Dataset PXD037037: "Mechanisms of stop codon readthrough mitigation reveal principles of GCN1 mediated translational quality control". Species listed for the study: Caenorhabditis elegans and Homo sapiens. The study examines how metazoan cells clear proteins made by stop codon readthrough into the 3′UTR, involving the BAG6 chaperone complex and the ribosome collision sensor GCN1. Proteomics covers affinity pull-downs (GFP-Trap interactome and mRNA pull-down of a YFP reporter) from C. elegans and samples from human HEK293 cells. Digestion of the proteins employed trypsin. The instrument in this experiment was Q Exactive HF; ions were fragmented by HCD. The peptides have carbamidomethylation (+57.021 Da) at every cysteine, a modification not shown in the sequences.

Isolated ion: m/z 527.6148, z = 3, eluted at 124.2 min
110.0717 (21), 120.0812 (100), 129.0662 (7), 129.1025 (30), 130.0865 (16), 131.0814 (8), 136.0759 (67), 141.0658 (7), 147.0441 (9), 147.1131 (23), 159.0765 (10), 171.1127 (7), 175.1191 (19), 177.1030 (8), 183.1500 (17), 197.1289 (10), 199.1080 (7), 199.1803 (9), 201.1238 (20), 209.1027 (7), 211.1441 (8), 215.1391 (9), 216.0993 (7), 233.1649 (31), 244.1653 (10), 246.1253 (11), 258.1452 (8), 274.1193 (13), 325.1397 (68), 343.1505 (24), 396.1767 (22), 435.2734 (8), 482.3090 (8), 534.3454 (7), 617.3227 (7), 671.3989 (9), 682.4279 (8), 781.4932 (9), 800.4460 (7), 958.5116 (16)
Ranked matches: {"IFSAGFGTEHVIFR": "98%"}
Molecular formula: C75H109N19O19 | Matched intensity: 34% | Protein: ethanolamine kinase (ckc-1, Q22820) | Protein's organism: Caenorhabditis elegans | Measured neutral mass: 1579.823 Da | Residues the ladder does not order: I1-S3, A4-F6, G7-T8, I12-F13
Labelled peaks:
imm H	110.0717
imm F	120.0812
y1	175.1191
internal SAG	216.0993
a2	233.1649
y3	435.2734
y4	534.3454
y11++	617.3227
y5	671.3989
y6	800.4460
y8	958.5116